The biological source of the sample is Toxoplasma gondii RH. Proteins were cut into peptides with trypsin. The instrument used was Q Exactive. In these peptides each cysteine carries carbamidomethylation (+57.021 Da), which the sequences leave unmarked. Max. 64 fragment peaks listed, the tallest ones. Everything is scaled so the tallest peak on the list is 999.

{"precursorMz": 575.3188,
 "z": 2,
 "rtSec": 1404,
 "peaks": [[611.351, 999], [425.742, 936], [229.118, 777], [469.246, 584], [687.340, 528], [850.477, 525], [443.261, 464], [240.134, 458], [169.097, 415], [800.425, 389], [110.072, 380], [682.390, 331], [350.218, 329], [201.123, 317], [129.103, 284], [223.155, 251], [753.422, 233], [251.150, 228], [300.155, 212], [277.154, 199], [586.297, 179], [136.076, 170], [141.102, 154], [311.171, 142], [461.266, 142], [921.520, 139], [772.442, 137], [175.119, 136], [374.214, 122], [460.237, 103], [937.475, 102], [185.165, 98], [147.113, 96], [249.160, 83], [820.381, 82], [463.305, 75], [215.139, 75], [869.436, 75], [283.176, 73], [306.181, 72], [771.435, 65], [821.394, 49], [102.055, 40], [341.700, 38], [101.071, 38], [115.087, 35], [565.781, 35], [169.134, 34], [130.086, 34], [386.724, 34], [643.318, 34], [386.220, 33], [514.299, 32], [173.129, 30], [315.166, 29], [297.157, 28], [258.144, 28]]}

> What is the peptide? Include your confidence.
VEAPAAPAPGAAK
Estimated probability: 99%

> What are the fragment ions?
* 147.113 = y1
* 443.261 = y5
* 514.299 = y6
* 611.351 = y7
* 306.181 = y7^2
* 682.390 = y8
* 341.700 = y8^2
* 753.422 = y9
* 850.477 = y10
* 425.742 = y10^2
* 921.520 = y11
* 461.266 = y11^2
* 229.118 = b2
* 300.155 = b3
* 129.103 = y1-H2O
* 130.086 = y1-NH3
* 201.123 = a2
* 141.102 = internal-AP-CO
* 169.097 = internal-AP
* 240.134 = internal-APA
* 297.157 = internal-APGA
* 311.171 = internal-APAA
* 102.055 = imm E

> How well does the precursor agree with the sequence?
Calculation gives m/z 575.3168, hence an error of +3.5 ppm.

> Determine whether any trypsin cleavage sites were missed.
No site was missed.

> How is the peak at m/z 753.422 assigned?
At m/z 753.422 the ion is y9, which denotes the last 9 residues (AAPAPGAAK), charge 1+.

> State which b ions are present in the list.
b2 and b3.